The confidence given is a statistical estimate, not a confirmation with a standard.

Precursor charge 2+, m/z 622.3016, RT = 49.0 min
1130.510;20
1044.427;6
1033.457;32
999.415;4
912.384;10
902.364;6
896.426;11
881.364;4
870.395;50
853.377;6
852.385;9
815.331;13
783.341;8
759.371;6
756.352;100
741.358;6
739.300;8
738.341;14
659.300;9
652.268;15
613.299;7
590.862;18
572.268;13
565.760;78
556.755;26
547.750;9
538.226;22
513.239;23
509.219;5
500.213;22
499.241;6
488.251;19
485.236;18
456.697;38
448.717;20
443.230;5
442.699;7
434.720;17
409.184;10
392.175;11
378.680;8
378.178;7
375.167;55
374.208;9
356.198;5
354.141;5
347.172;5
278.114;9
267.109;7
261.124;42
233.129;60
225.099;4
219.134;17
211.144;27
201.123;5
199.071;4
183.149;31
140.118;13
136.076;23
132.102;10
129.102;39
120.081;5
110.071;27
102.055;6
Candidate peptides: {"IPYNPSSHESL": "99%"}
Chemical formula: C55H82N14O19 | Precursor mass error: +0.5 ppm | Intensity explained: 76% | Backbone bonds with an ion: 10 of 10 | From protein: Protein kinase C iota type (PRKCI, P41743)
Marked peaks:
1130.510;20 y10
1044.427;6 ?
1033.457;32 y9
999.415;4 ?
912.384;10 ?
902.364;6 ?
896.426;11 b8
881.364;4 ?
870.395;50 y8
853.377;6 y8-NH3
852.385;9 y8-H2O
815.331;13 ?
783.341;8 ?
759.371;6 b7
756.352;100 y7
741.358;6 b7-H2O
739.300;8 ?
738.341;14 y7-H2O
659.300;9 y6
652.268;15 ?
613.299;7 precursor-H2O^2
590.862;18 ?
572.268;13 y5
565.760;78 y10^2
556.755;26 b10^2
547.750;9 b10-H2O^2
538.226;22 int PSSHE
513.239;23 b9^2
509.219;5 ?
500.213;22 ?
499.241;6 ?
488.251;19 b4
485.236;18 y4
456.697;38 ?
448.717;20 b8^2
443.230;5 ?
442.699;7 ?
434.720;17 ?
409.184;10 int PSSH
392.175;11 ?
378.680;8 y7^2
378.178;7 ?
375.167;55 int PYN
374.208;9 b3
356.198;5 b3-H2O
354.141;5 int SHE
347.172;5 ?
278.114;9 int YN
267.109;7 int HE
261.124;42 int PY
233.129;60 int PY-CO
225.099;4 int SH
219.134;17 y2
211.144;27 b2
201.123;5 y2-H2O
199.071;4 ?
183.149;31 a2
140.118;13 ?
136.076;23 imm(Y)
132.102;10 y1
129.102;39 ?
120.081;5 ?
110.071;27 imm(H)
102.055;6 imm(E)

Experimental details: Derived from Homo sapiens. The sample: clinical group: metastatic ovarian cancer; extract: HLA class I immunopeptidome. The samples were not digested with a protease. Which instrument and fragmentation? Orbitrap Eclipse and HCD.